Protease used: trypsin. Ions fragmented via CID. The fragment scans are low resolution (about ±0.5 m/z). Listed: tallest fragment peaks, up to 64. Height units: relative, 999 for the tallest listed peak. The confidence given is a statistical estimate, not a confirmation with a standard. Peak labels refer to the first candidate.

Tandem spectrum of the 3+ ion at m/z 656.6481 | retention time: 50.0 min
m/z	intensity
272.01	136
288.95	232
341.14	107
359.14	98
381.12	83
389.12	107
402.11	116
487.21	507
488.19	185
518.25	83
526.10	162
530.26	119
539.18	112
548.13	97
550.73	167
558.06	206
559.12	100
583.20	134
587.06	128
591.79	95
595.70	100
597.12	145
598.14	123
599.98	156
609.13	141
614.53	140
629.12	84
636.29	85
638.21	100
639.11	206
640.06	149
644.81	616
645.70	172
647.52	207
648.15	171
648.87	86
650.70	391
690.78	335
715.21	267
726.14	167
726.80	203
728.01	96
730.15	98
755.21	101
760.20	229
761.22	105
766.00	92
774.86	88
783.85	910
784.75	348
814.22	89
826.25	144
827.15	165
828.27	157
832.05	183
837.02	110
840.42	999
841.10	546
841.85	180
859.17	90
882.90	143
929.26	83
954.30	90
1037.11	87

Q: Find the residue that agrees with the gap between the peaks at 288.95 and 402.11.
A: A difference of 113.16 is observed; it matches leucine or isoleucine (L/I), residue mass 113.08.

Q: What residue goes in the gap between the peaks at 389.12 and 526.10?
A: They sit 136.98 apart, and that matches histidine (H) (residue mass 137.06).

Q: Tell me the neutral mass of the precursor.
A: Result 1966.922 Da; calc: (m/z − 1.00728) × 3.

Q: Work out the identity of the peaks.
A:
b2 288.95
y3 389.12
b3 402.11
y4 526.10
b9++ 548.13
y5 597.12
y10++ 609.13
precursor-H2O+++ 650.70
y11++ 690.78
y12++ 726.14
y6 760.20
y6 isotope 761.22
y13++ 783.85
y14++ 840.42
b14++ 841.10

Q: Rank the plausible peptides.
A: C[+57.0215]QIDAYQDTLYAHTLR
Est. probability: 99%

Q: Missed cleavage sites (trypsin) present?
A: Missed sites: 0.